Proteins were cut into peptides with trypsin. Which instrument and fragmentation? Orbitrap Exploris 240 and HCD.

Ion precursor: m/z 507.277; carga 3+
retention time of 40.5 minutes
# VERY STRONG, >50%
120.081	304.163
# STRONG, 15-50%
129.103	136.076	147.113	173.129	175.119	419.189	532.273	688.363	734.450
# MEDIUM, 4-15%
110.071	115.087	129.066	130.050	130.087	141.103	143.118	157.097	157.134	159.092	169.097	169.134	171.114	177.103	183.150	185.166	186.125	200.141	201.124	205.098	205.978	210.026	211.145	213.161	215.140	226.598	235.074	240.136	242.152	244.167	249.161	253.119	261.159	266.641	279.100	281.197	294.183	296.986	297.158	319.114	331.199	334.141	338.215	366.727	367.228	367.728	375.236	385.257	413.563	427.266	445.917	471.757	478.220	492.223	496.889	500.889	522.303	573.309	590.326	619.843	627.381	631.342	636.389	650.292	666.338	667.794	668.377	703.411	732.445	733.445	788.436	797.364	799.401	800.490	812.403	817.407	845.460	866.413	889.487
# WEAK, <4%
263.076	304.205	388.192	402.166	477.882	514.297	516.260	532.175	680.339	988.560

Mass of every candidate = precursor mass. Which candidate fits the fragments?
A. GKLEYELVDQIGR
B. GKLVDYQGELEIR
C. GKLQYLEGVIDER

Candidate C. How many b and y ions does each candidate match? 2 for A, 2 for B and 14 for C.

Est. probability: 99%
What each peak is: 136.08 -> immonium Y | 141.10 -> b3-H2O^2+ | 169.10 -> b2-NH3 | 175.12 -> y1 | 186.13 -> b2 | 266.64 -> y4^2+ | 281.20 -> b3-H2O | 304.16 -> y2 | 402.17 -> y3-NH3 | 419.19 -> y3 | 427.27 -> b4 | 532.27 -> y4 | 573.31 -> b5-NH3 | 590.33 -> b5 | 631.34 -> y5 | 688.36 -> y6 | 703.41 -> b6 | 799.40 -> y7-H2O | 817.41 -> y7 | 889.49 -> b8 | 988.56 -> b9